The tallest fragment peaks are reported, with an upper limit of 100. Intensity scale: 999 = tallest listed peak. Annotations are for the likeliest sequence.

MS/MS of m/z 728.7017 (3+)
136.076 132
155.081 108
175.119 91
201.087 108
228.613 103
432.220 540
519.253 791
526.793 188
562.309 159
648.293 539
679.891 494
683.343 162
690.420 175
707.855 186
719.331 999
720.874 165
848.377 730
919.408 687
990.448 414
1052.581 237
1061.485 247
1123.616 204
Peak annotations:
mz,ion
719.33,y9
519.25,y7
848.38,y10
919.41,y11
432.22,y6
648.29,y8
990.45,y12
1061.49,y13
1052.58,b10
1123.62,b11
526.79,b10^2+
690.42,b6
562.31,b11^2+
136.08,Y immonium
201.09,int. AE
Putative peptide: KTLAYLFSGAAAAAEAESGGGGGK
Certainty: probable
Other contenders: none
Modifications: none; Calculated mass: 2183.0859 Da; Mass error: -1.2 ppm; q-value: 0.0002; Protein match: Myosin-1 (Myh1, Q5SX40); Organism: Mus musculus; Cleavage: one end was not made by the enzyme; Order taken from the database: K1-L6, F7-A10, G19-K24

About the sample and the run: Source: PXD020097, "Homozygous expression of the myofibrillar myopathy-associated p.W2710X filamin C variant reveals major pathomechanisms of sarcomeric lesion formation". Species: Mus musculus. Recorded for this sample: material: soleus muscle fiber sarcoplasm, laser-microdissected; extract: tryptic digest. The proteins underwent trypsin digestion. Spectra were acquired on Q Exactive.